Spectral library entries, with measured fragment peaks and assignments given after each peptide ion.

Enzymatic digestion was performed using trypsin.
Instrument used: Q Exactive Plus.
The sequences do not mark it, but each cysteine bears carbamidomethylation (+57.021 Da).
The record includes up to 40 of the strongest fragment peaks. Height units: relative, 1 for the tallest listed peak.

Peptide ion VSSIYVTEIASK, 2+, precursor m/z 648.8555
110.072, 0.11 | 120.081, 0.11
129.102, 0.16 (y1-H2O) | 130.087, 0.07 (y1-NH3)
136.076, 0.21 (imm Y) | 147.113, 0.07 (y1)
155.118, 0.12 | 159.113, 0.24 (a2)
169.097, 0.19 (b2-H2O) | 173.129, 0.34 (internal SI-CO)
187.108, 0.20 (b2) | 201.123, 0.11 (internal SI)
234.145, 0.16 (y2) | 235.107, 0.21
235.144, 0.09 (internal YV-CO) | 238.118, 0.21
256.129, 0.65 (b3-H2O) | 263.104, 0.11
263.140, 0.10 (internal YV) | 270.146, 0.08
274.140, 0.11 (b3) | 288.156, 0.10 (y3-NH3)
305.182, 0.20 (y3) | 341.220, 0.09
344.183, 0.08 (internal TEI) | 346.177, 0.10 (internal SIY-H2O)
359.229, 0.09 | 364.189, 0.10 (internal SIY)
369.216, 0.09 (b4-H2O) | 418.266, 0.23 (y4)
493.225, 0.10 | 547.311, 0.11 (y5)
606.319, 0.06 | 747.425, 0.52 (y7)
764.402, 0.07 | 910.488, 1.00 (y8)
932.497, 0.08 | 1023.575, 0.15 (y9)
1110.601, 0.26 (y10) | 1197.635, 0.18 (y11)
Match confidence: 0.99

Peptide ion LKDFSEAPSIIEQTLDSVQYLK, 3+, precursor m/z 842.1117
185.128, 0.10 | 199.181, 0.14 (internal II-CO)
201.122, 0.13 (internal SI) | 212.103, 0.11
215.138, 0.19 (internal TL) | 227.175, 0.11 (internal II)
242.186, 0.11 (b2) | 243.133, 0.18 (internal IE)
258.108, 0.15 (internal EQ) | 258.143, 0.22
260.196, 0.19 (y2) | 370.211, 0.11
423.258, 0.19 (y3) | 426.234, 0.11
498.262, 0.14 | 540.298, 0.12 (internal PSIIE)
551.317, 0.34 (y4) | 650.382, 0.13 (y5)
678.308, 0.11 | 688.339, 0.13
737.417, 0.39 (y6) | 773.374, 0.16 (b7-H2O)
791.389, 0.55 (b7) | 833.418, 0.12
852.445, 1.00 (y7) | 951.594, 0.17
957.463, 0.13 (b9-H2O) | 965.521, 0.49 (y8)
975.460, 0.27 (b9) | 1060.549, 0.13
1066.568, 0.70 (y9) | 1070.556, 0.16 (b10-H2O)
1088.553, 0.91 (b10) | 1177.599, 0.15 (y10-NH3)
1194.622, 0.20 (y10) | 1201.633, 0.17 (b11)
1305.668, 0.13 (y11-H2O) | 1306.641, 0.16 (y11-NH3)
1323.682, 0.36 (y11) | 1401.784, 0.14
Match confidence: 0.99

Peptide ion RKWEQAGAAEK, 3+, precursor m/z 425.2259
101.071, 0.14 (imm Q) | 102.055, 0.28 (imm E)
110.072, 0.13 | 112.087, 0.03 (imm R-NH3)
129.066, 0.13 | 129.103, 0.52 (y1-H2O)
130.065, 0.27 | 130.086, 0.37 (y1-NH3)
136.076, 0.04 | 147.113, 0.28 (y1)
155.081, 0.05 | 159.092, 0.16 (imm W)
200.103, 0.14 (internal AGA) | 201.087, 0.11
210.025, 0.40 | 212.020, 1.00
214.016, 0.26 | 234.144, 0.03
240.134, 0.05 | 258.109, 0.04
258.145, 0.16 (y2-H2O) | 276.154, 0.08 (y2)
347.192, 0.09 (y3) | 364.697, 0.03 (b5++)
382.172, 0.04 | 386.216, 0.04
396.234, 0.06 | 413.223, 0.04
418.229, 0.06 (y4) | 441.734, 0.03
471.277, 0.04 (b3) | 475.251, 0.32 (y5)
546.286, 0.20 (y6) | 554.316, 0.03
582.306, 0.10 (b4-H2O) | 600.331, 0.10 (b4)
657.321, 0.05 (y7-NH3) | 671.362, 0.03
728.377, 0.05 (b5) | 729.393, 0.03
Match confidence: 0.99

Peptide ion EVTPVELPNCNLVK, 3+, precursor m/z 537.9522
120.080, 0.20 | 129.102, 0.19 (y1-H2O)
130.086, 0.21 (y1-NH3) | 147.113, 0.25 (y1)
169.133, 0.67 (internal PV-CO) | 183.112, 0.18
197.128, 0.47 (internal PV) | 201.123, 0.36 (a2)
211.107, 0.10 (b2-H2O) | 212.103, 0.12 (internal PN)
229.118, 0.14 (b2) | 246.181, 0.15 (y2)
275.080, 0.13 (internal NC) | 298.174, 0.15 (internal VTP)
312.155, 0.22 (b3-H2O) | 326.170, 0.85 (internal PVE)
330.166, 0.06 (b3) | 372.133, 0.11 (internal PNC)
388.164, 0.16 (internal CNL) | 409.205, 0.09 (b4-H2O)
422.721, 0.17 (y7++) | 427.218, 0.24 (b4)
439.254, 0.11 (internal PVEL) | 455.211, 0.06
486.175, 0.23 (internal PNCN) | 502.206, 0.11 (internal NCNL)
508.272, 0.06 (b5-H2O) | 531.238, 0.11
535.301, 0.11 | 571.264, 0.13
582.232, 0.16 | 599.259, 0.33 (internal PNCNL)
633.339, 0.22 (y5) | 637.318, 0.06 (b6-H2O)
655.326, 0.12 (b6) | 698.326, 0.14 (internal PNCNLV)
747.379, 0.38 (y6) | 827.400, 0.10 (y7-NH3)
844.432, 1.00 (y7) | 1086.560, 0.13 (y9)
Match confidence: 0.99

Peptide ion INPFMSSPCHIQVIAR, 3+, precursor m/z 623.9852
129.102, 0.28 | 136.075, 0.13
173.128, 0.04 | 175.118, 0.12 (y1)
183.112, 0.12 | 187.143, 1.00
201.122, 0.16 | 215.138, 0.48
217.133, 0.41 | 228.133, 0.14 (b2)
229.117, 0.08 | 244.092, 0.10
245.128, 0.32 | 258.090, 0.05
314.206, 0.10 | 375.234, 0.11
376.166, 0.04 (internal PFM) | 458.306, 0.10 (y4)
490.266, 0.06 (y8-NH3++) | 547.296, 0.14 (y9++)
586.362, 0.19 (y5) | 590.819, 0.09 (y10++)
618.316, 0.18 (prec-NH3+++) | 634.331, 0.10 (y11++)
660.255, 0.08 | 699.445, 0.20 (y6)
699.848, 0.16 (y12++) | 720.402, 0.10
731.396, 0.10 | 742.409, 0.08
832.450, 0.25 | 836.500, 0.16 (y7)
933.497, 0.50 | 996.541, 0.09 (y8)
1001.525, 0.10 | 1032.565, 0.65
1093.592, 0.34 (y9) | 1180.625, 0.04 (y10)
1267.650, 0.11 (y11) | 1398.685, 0.09 (y12)
Match confidence: 0.99